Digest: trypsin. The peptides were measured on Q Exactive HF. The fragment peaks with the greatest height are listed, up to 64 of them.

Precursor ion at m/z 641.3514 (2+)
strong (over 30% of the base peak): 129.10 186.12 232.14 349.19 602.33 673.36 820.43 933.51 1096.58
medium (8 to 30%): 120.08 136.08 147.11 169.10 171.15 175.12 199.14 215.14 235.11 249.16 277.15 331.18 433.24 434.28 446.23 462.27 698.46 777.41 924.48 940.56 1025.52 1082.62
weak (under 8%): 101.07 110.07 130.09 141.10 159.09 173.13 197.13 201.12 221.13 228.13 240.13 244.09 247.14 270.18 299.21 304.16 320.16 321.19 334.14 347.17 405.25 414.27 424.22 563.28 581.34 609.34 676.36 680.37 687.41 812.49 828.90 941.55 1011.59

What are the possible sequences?
GKYLFAGVVDGR, probability 99%

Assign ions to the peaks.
{"120.08": "Imm-F", "136.08": "Imm-Y", "169.10": "b2-NH3+", "171.15": "int VV-CO", "175.12": "y1+", "186.12": "b2+", "199.14": "int VV", "228.13": "int AGV", "232.14": "y2+", "249.16": "int YL-CO", "277.15": "int YL", "321.19": "a3+", "331.18": "b3-H2O+", "347.17": "y3+", "349.19": "b3+", "405.25": "int KYL", "462.27": "b4+", "581.34": "a5+", "602.33": "y6+", "609.34": "b5+", "673.36": "y7+", "680.37": "b6+", "820.43": "y8+", "933.51": "y9+", "1096.58": "y10+"}

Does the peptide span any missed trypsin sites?
The missed-cleavage count is 1, with no cut after K2.